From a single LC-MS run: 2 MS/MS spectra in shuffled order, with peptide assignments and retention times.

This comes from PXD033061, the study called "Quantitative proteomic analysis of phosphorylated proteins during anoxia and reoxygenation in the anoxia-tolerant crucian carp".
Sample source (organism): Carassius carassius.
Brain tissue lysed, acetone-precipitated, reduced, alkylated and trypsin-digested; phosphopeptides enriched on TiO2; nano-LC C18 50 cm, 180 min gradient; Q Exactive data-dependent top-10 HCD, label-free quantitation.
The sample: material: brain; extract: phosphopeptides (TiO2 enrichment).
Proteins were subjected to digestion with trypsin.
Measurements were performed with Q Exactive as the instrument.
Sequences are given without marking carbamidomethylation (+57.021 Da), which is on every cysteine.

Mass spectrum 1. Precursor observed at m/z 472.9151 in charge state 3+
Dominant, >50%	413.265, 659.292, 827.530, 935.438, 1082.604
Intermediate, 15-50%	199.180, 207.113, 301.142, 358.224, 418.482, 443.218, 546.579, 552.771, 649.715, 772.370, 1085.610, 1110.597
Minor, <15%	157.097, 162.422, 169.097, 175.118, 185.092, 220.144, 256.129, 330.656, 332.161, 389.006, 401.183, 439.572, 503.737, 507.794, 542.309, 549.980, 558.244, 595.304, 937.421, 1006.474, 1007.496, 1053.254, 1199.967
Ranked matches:
1. LLSPAYITDHMR: 99%
What each peak is: 175.118 [y1+], 199.180 [a2+], 256.129 [SPA internal], 332.161 [PAY internal], 443.218 [y3+], 503.737 [y8++], 558.244 [y4+], 659.292 [y5+], 772.370 [y6+], 935.438 [y7+], 1006.474 [y8+]
tR = 79.3 min

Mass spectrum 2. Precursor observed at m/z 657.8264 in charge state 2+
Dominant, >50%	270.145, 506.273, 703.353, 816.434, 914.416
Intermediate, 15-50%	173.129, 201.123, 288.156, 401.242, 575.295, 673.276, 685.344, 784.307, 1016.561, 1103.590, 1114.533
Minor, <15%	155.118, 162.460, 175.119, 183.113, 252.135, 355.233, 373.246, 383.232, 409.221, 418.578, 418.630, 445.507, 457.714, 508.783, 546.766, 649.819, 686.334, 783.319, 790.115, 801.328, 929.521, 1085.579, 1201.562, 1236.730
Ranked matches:
1. ISSLLQS[Phospho]PSFR: 99%
What each peak is: 173.129 [a2+], 175.119 [y1+], 183.113 [b2-H2O+], 201.123 [b2+], 270.145 [b3-H2O+], 288.156 [b3+], 355.233 [LLQ internal], 373.246 [a4+], 383.232 [b4-H2O+], 401.242 [b4+], 409.221 [y3+], 457.714 [y7++], 506.273 [y4+], 508.783 [y9-H3PO4++], 575.295 [y5-H3PO4+], 673.276 [y5+], 703.353 [y6-H3PO4+], 783.319 [y6-H2O+], 784.307 [y6-NH3+], 801.328 [y6+], 816.434 [y7-H3PO4+], 914.416 [y7+], 929.521 [y8-H3PO4+], 1016.561 [y9-H3PO4+], 1103.590 [y10-H3PO4+], 1114.533 [y9+], 1201.562 [y10+]
tR = 100.0 min